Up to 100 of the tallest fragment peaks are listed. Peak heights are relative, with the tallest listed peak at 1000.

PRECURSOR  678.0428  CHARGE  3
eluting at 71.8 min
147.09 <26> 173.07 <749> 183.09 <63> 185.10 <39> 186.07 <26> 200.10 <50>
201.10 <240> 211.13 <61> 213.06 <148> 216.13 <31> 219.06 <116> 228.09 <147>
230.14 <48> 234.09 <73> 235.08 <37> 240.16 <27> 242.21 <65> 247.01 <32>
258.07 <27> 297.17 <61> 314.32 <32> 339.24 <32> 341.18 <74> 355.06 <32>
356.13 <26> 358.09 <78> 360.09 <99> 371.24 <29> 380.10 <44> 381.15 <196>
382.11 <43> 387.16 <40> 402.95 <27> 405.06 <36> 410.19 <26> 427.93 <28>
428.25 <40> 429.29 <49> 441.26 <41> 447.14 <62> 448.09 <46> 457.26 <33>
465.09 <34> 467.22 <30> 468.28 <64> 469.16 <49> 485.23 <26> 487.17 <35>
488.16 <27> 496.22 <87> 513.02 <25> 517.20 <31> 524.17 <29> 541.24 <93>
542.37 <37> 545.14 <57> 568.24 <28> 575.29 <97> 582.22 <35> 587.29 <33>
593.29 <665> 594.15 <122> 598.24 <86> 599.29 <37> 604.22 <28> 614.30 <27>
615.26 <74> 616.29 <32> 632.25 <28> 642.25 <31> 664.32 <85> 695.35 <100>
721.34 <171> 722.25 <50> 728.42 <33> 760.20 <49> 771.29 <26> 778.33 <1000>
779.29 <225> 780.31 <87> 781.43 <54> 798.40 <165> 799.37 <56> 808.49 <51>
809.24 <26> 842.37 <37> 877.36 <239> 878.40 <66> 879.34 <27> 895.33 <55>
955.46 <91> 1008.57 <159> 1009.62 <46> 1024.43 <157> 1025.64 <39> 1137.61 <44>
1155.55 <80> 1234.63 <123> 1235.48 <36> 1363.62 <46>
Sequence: TVLNLKEPLFVGGAPDFSK, probability 99%
Modified residues: none; Elemental formula: C95H150N22O27; Mass error: +1.2 ppm; Share of listed intensity explained: 62%; Cleavages seen: 15 of 18; Precursor neutral mass: 2031.107 Da; Order not fixed by the main ion series: T1-V2, L3-N4, P8-L9
Peak identities:
- y8, 778.33
- a2, 173.07
- y5, 593.29
- b2, 201.10
- y9, 877.36
- y8 isotope, 779.29
- y3, 381.15
- y7, 721.34
- b7, 798.40
- b9, 1008.57
- y10, 1024.43
- y12, 1234.63
- y5 isotope, 594.15
- y5-18, 575.29
- b5, 541.24
- y4, 496.22
- y6, 664.32
- b10, 1155.55
- y2, 234.09
- y9 isotope, 878.40
- b2-18, 183.09
- b7 isotope, 799.37
- y7 isotope, 722.25
- b9 isotope, 1009.62
- y13, 1363.62
- y3 isotope, 382.11
- b4, 428.25
- b5 isotope, 542.37
- y12 isotope, 1235.48
- y2-18, 216.13
- b4-18, 410.19
- y1, 147.09

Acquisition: Proteins were cut into peptides with trypsin. Fragmentation used: HCD. Fragment tolerance: 0.5 m/z.